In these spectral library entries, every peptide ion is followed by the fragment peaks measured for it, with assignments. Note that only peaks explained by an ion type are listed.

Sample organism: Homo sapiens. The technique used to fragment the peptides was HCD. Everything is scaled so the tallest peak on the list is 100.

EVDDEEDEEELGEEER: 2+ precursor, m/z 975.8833
201.123   35% a2+ / 211.108   7% b2-H2O+ / 217.081   5% int. DE-CO / 229.118   7% b2+ / 231.061   20% int. DD / 241.082   7% int. EE-H2O / 245.078   16% int. DE / 259.093   21% int. EE
304.162   15% y2+ / 356.110   5% int. DEE-H2O / 360.104   21% int. DDE / 374.118   6% int. DEE / 433.203   18% y3+ / 441.159   15% b4-H2O+ / 459.168   5% b4+ / 489.143   13% int. DDEE
503.160   7% int. EEDE / 562.246   7% y4+ / 570.203   27% b5-H2O+ / 588.215   7% b5+ / 619.269   100% y5+ / 699.251   6% b6-H2O+ / 717.266   6% b6+ / 732.352   52% y6+
814.265   6% b7-H2O+ / 861.392   41% y7+ / 990.435   41% y8+ / 1101.469   5% y9-H2O+ / 1119.484   38% y9+ / 1234.518   66% y10+ / 1345.534   16% y11-H2O+ / 1363.553   39% y11+
1492.595   15% y12+ / 1607.642   18% y13+ / 1722.667   23% y14+
Match confidence: secure

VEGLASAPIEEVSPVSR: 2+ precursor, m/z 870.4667
171.114   3% int. GL / 201.124   5% a2+ / 229.119   9% b2+ / 242.151   3% int. GLA / 258.146   2% a3+ / 262.152   2% y2+ / 282.146   3% int. EGL-H2O / 286.141   22% b3+
300.157   6% int. EGL / 371.192   7% int. EGLA / 371.231   10% a4+ / 399.226   5% b4+ / 442.269   5% a5+ / 458.276   10% y4+ / 470.267   4% b5+ / 539.285   10% b6-H2O+
545.307   11% y5+ / 556.804   6% y10++ / 583.315   2% y11-H2O++ / 600.339   4% a7+ / 610.323   7% b7-H2O+ / 628.333   6% b7+ / 644.375   6% y6+ / 773.418   7% y7+
902.463   9% y8+ / 1015.544   3% y9+ / 1112.600   100% y10+ / 1183.637   16% y11+ / 1270.671   27% y12+ / 1341.709   18% y13+ / 1511.806   3% y15+
Match confidence: secure

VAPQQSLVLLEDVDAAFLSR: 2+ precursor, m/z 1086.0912
120.081   37% immonium F / 226.118   62% int. PQ / 354.178   73% int. PQQ / 441.208   17% int. PQQS / 522.303   11% y4+ / 554.292   15% int. PQQSL / 653.363   22% int. PQQSLV / 664.378   10% y6+
878.474   15% y8+ / 993.508   13% y9+ / 1001.032   19% y18++ / 1122.539   67% y10+ / 1235.633   100% y11+ / 1348.714   87% y12+ / 1447.769   45% y13+ / 1560.848   13% y14+
1647.903   17% y15+ / 1775.951   14% y16+
Match confidence: secure

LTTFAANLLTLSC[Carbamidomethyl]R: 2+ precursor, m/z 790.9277
120.081   21% immonium F / 175.119   16% y1+ / 187.144   14% a2+ / 197.129   22% b2-H2O+ / 215.139   17% b2+ / 221.128   23% int. TF-CO / 249.123   7% int. TF / 298.175   38% b3-H2O+
302.150   5% int. TFA-H2O / 320.161   7% int. TFA / 335.149   7% y2+ / 422.181   38% y3+ / 535.268   22% y4+ / 636.313   76% y5+ / 719.369   7% b7+ / 749.398   79% y6+
832.457   5% b8+ / 862.476   43% y7+ / 976.527   73% y8+ / 1047.561   100% y9+ / 1118.599   91% y10+ / 1265.660   35% y11+ / 1366.720   17% y12+
Match confidence: secure

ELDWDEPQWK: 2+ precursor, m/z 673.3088
129.102   5% y1-H2O+ / 130.086   9% y1-NH3+ / 147.113   19% y1+ / 159.092   75% immonium W / 215.139   94% a2+ / 225.124   34% b2-H2O+ / 226.118   25% int. PQ / 243.132   14% b2+
245.076   4% int. DE / 274.118   20% int. DW-CO / 302.114   25% int. DW / 333.192   44% y2+ / 340.150   26% b3-H2O+ / 358.161   9% b3+ / 412.197   14% int. PQW / 417.142   15% int. DWD
444.225   4% y3-NH3+ / 470.190   4% int. DEPQ / 486.220   4% y7-NH3++ / 526.227   15% b4-H2O+ / 546.183   5% int. DWDE / 558.303   100% y4+ / 641.263   8% b5-H2O+ / 669.335   25% y5-H2O+
687.347   30% y5+ / 802.373   78% y6+ / 988.449   29% y7+ / 1103.481   45% y8+
Match confidence: secure

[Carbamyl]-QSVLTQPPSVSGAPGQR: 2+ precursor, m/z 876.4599
175.118   10% y1+ / 187.143   3% int. LT-CO / 197.127   4% int. LT-H2O / 215.138   4% int. LT / 230.115   3% int. TQ / 283.141   2% int. PGQ / 330.179   8% a3+ / 341.143   3% b3-NH3+
358.175   19% b3+ / 457.250   12% y4+ / 471.258   8% b4+ / 526.776   39% y11++ / 554.297   11% b5-H2O+ / 572.309   10% b5+ / 585.317   3% y6+ / 672.337   12% y7+
858.443   3% y9+ / 955.495   13% y10+ / 1052.545   100% y11+ / 1163.586   3% y12-NH3+ / 1281.651   5% y13+
Match confidence: secure